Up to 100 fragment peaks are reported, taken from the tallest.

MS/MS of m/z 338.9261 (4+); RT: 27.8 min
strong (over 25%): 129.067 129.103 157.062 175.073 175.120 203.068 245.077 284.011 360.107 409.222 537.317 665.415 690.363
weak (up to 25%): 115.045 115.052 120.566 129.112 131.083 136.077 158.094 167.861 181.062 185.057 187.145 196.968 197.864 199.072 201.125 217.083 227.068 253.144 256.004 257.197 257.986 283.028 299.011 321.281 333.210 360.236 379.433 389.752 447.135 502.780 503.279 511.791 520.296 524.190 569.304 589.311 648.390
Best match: GASDEDIKKAYR
Conf.: 70%
Next best: GASDEDLKKAYR (30%)
Mass alone cannot separate the I and L versions.
Peak labels, assuming the first:
537.317 y4
409.222 y3
665.415 y5
203.068 int. SD
175.073 int. SD-CO
129.067 b2
245.077 int. DE
175.120 y1
360.107 int. DED
217.083 int. DE-CO
511.791 y8 2+
569.304 y9 2+
227.068 int. DE-H2O
389.752 y6 2+
503.279 y8-NH3 2+
136.077 Y immonium
502.780 y8-H2O 2+
648.390 y5-NH3
333.210 y5 2+
185.057 int. SD-H2O
520.296 y4-NH3
257.197 int. KK
158.094 y1-NH3

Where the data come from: Origin (species): Homo sapiens. Proteolysis: trypsin. Fragmented by HCD.